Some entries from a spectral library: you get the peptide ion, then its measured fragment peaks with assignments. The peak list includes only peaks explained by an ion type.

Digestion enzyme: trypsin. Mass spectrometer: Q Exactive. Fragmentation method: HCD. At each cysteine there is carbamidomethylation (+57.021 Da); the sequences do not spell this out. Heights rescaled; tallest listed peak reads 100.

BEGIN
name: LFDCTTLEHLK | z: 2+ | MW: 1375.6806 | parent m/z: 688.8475
110.072 <35> imm. H / 120.081 <89> imm. F / 129.103 <38> y1-18 / 130.087 <34> y1-17 / 147.113 <56> y1 / 233.165 <100> a2 / 260.196 <16> y2 / 261.159 <35> b2 / 376.189 <14> b3 / 397.257 <21> y3 /
501.259 <14> y8^2 / 526.298 <20> y4 / 558.769 <12> y9^2 / 632.307 <19> y10^2 / 639.385 <13> y5 / 740.433 <27> y6 / 841.480 <33> y7 / 1001.509 <31> y8 / 1116.537 <82> y9 / 1263.615 <13> y10
END
Assignment confidence: confident

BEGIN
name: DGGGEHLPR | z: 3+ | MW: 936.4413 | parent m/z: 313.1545
102.056 <15> imm. E / 110.072 <49> imm. H / 145.061 <17> a2 / 158.093 <9> y1-17 / 173.056 <7> b2 / 175.119 <54> y1 / 255.145 <14> y2-17 / 261.661 <58> y4^2 / 272.172 <100> y2 / 317.177 <22> y5-18^2 /
324.132 <10> internal-GEH / 354.693 <27> y6^2 / 383.205 <24> y7^2 / 385.257 <41> y3 / 411.715 <15> y8^2 / 522.316 <27> y4
END
Assignment confidence: confident